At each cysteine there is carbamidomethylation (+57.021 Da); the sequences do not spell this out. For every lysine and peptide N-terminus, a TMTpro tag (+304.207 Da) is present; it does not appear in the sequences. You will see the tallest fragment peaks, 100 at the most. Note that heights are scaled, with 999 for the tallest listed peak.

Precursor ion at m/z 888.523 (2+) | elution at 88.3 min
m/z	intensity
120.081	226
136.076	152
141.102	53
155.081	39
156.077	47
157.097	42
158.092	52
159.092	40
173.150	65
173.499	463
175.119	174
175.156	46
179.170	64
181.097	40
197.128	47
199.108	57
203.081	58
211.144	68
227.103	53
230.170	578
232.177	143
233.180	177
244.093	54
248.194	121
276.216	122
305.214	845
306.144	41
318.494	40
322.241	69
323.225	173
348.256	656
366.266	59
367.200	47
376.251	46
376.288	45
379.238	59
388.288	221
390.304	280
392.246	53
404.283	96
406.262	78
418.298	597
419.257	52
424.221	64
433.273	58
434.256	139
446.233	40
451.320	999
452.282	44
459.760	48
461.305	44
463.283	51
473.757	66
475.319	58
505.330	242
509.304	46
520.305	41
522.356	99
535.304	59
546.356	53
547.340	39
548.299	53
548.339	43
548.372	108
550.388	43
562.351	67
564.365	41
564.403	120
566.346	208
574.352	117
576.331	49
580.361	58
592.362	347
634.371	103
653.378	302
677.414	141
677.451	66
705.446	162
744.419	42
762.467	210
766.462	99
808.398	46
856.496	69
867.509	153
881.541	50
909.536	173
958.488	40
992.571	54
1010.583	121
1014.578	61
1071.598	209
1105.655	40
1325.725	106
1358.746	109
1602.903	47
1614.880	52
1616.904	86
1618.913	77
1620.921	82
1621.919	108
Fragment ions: 120.081 [imm F], 305.214 [intact tag], 306.144 [GFT internal], 390.304 [a1], 418.298 [b1], 434.256 [y5²⁺], 451.320 [y1], 505.330 [b2], 548.339 [y2-H2O], 564.365 [a3], 566.346 [y2], 574.352 [b3-H2O], 592.362 [b3], 653.378 [y3], 677.451 [a4], 705.446 [b4], 762.467 [b5], 766.462 [y4], 867.509 [y5], 881.541 [a6], 909.536 [b6], 992.571 [b7-H2O], 1010.583 [b7], 1014.578 [y6], 1071.598 [y7], 1105.655 [b8-H2O], 1325.725 [b10], 1358.746 [y10]
Proposed sequence: ISSIGFTLSDK, 99%
PTMs: only the fixed ones
Elemental formula: C68[13C]14H136N14[15N]4O24
Theoretical neutral mass: 1775.0326 Da
Intensity explained: 48%
Bonds covered: 10 of 10
Protein match: Complex I intermediate-associated protein 30, mitochondrial (Ndufaf1, A6HPG9)
Position in protein: 280-290
Species: Rattus norvegicus
Measured neutral mass: 1775.031 Da

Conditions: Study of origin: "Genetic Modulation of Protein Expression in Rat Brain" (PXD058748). Organism of origin: Rattus norvegicus. The sample: material: whole brain. Proteins were digested with trypsin. Which instrument and fragmentation? Orbitrap Fusion and HCD.